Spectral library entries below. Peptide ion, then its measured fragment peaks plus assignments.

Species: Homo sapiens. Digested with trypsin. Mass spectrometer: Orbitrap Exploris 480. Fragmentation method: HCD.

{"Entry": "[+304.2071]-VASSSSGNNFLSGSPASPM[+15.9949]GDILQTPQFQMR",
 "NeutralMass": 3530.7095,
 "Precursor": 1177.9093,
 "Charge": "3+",
 "msms": [[120.081, 29, "imm. F"], [141.102, 10, "internal-PA-CO"], [153.102, 6], [157.097, 7], [169.097, 16, "internal-PA"], [175.119, 27, "y1"], [181.097, 8], [226.119, 17, "internal-PQ"], [230.170, 6], [238.119, 8, "internal-SPA-H2O"], [245.096, 17, "internal-PM[+15.9949]"], [256.129, 17, "internal-SPA"], [302.117, 5, "internal-PM[+15.9949]G"], [305.214, 8, "cleaved tag"], [306.160, 12, "y2"], [353.146, 17], [373.188, 6, "internal-PQF"], [376.288, 13, "a1"], [404.283, 41, "b1"], [417.144, 33, "internal-PM[+15.9949]GD"], [434.217, 10, "y3"], [466.230, 7], [475.320, 32, "b2"], [497.269, 7], [501.246, 8, "internal-PQFQ"], [502.232, 7], [504.175, 9], [530.227, 9, "internal-PM[+15.9949]GDI"], [546.269, 12], [554.781, 21], [562.352, 27, "b3"], [581.286, 9, "y4"], [619.806, 8], [628.315, 22], [631.374, 8, "b4-H2O"], [643.312, 6, "internal-PM[+15.9949]GDIL"], [649.384, 24, "b4"], [672.264, 6], [718.403, 9, "b5-H2O"], [736.415, 22, "b5"], [789.370, 12, "y6-NH3"], [805.439, 7, "b6-H2O"], [806.397, 100, "y6"], [823.447, 15, "b6"], [863.416, 14], [880.469, 15, "b7"], [907.445, 47, "y7"], [994.512, 20, "b8"], [1018.483, 9, "y8-NH3"], [1035.504, 30, "y8"], [1091.529, 6, "b9-NH3"], [1108.555, 31, "b9"], [1148.588, 36, "y9"], [1227.628, 9, "a10"], [1255.625, 21, "b10"], [1261.673, 18, "y10"], [1368.710, 14, "b11"], [1433.719, 12, "y12"], [1455.741, 6, "b12"], [1599.791, 6, "b14"], [1613.812, 22, "y14-CH4SO"], [1614.813, 26, "y14-CH4SO 13C"], [1868.932, 7, "y17-CH4SO"], [1869.935, 11, "y17-CH4SO 13C"]]}
How sure: near certain, 99%

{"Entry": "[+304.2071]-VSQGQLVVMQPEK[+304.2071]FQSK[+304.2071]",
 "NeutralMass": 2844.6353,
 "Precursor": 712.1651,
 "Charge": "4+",
 "msms": [[110.071, 4], [120.081, 8, "imm. F"], [149.075, 6], [155.118, 4], [169.061, 4], [171.149, 4, "internal-VV-CO"], [175.119, 4], [185.165, 5, "internal-LV-CO"], [186.087, 21, "internal-QG"], [199.144, 4, "internal-VV"], [203.121, 8, "internal-VM-CO"], [213.160, 5, "internal-LV"], [230.170, 15], [231.116, 4, "internal-VM"], [233.180, 7], [260.107, 7, "internal-MQ"], [301.185, 14], [305.215, 17, "cleaved tag"], [310.191, 5], [329.696, 5], [338.701, 16], [347.215, 19], [376.288, 7, "a1"], [388.288, 13], [402.731, 21], [404.283, 42, "b1"], [450.759, 4], [451.320, 14, "y1"], [459.272, 27], [473.305, 9, "b2-H2O"], [491.315, 22, "b2"], [508.341, 5], [508.807, 5], [538.352, 21, "y2"], [601.313, 8], [601.362, 5, "b3-H2O"], [619.373, 33, "b3"], [623.394, 7, "y5^2+"], [659.408, 6, "internal-PEK[+304.2071]"], [666.411, 10, "y3"], [676.395, 21, "b4"], [693.422, 6], [735.941, 4], [736.443, 46, "y7^2+"], [776.458, 11, "a5"], [791.466, 4, "y8-H2O^2+"], [791.961, 8, "y8-NH3^2+"], [803.451, 5], [804.453, 100, "b5"], [813.479, 12, "y4"], [823.491, 4], [865.991, 5, "y9^2+"], [889.543, 5, "a6"], [915.528, 4, "y10^2+"], [917.538, 37, "b6"], [934.531, 5, "internal-PEK[+304.2071]FQ"], [1016.607, 14, "b7"], [1115.676, 5, "b8"], [1268.675, 4], [1310.742, 5], [1311.743, 12], [1314.752, 8], [1316.759, 11], [1317.760, 11]]}
How sure: near certain, 99%

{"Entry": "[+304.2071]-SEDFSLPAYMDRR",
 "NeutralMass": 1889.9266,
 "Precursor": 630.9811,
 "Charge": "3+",
 "msms": [[110.071, 31], [112.087, 18, "imm. R-NH3"], [115.087, 6], [116.071, 6], [120.069, 5], [120.081, 96, "imm. F"], [136.076, 23, "imm. Y"], [136.590, 5], [141.102, 18, "internal-PA-CO"], [157.109, 6, "y1-H2O"], [158.092, 8, "y1-NH3"], [166.114, 46, "y2^2+"], [169.097, 19, "internal-PA"], [175.119, 97, "y1"], [217.097, 5, "internal-FS-H2O"], [230.170, 12], [233.180, 5], [235.108, 10, "internal-FS"], [271.188, 7], [288.203, 9], [305.215, 16, "cleaved tag"], [313.210, 10, "y2-H2O"], [314.194, 18, "y2-NH3"], [323.225, 9], [331.220, 34, "y2"], [332.161, 15, "internal-PAY"], [388.288, 5], [392.247, 11, "b1"], [418.298, 5], [446.211, 5, "y7-NH3^2+"], [451.320, 9], [454.724, 28, "y7^2+"], [521.289, 19, "b2"], [560.261, 5, "y4-NH3"], [578.228, 11, "internal-PAYMD"], [618.377, 5], [628.316, 15, "y10^2+"], [635.313, 5], [636.316, 100, "b3"], [723.324, 11, "y5-NH3"], [734.329, 22, "internal-PAYMDR"], [751.356, 8], [752.339, 24], [755.390, 9, "a4"], [783.384, 33, "b4"], [793.376, 5, "y6-H2O"], [794.362, 16, "y6-NH3"], [830.399, 5], [831.386, 5], [842.421, 11, "a5"], [848.408, 21], [852.405, 29, "b5-H2O"], [866.415, 9], [870.416, 39, "b5"], [873.404, 6], [874.389, 5], [882.478, 6], [890.430, 20, "y7-H2O"], [891.415, 48, "y7-NH3"], [908.441, 18, "y7"], [983.500, 5, "b6"], [1004.501, 5, "y8-NH3"], [1091.529, 7, "y9-NH3"], [1101.597, 5]]}
How sure: near certain, 99%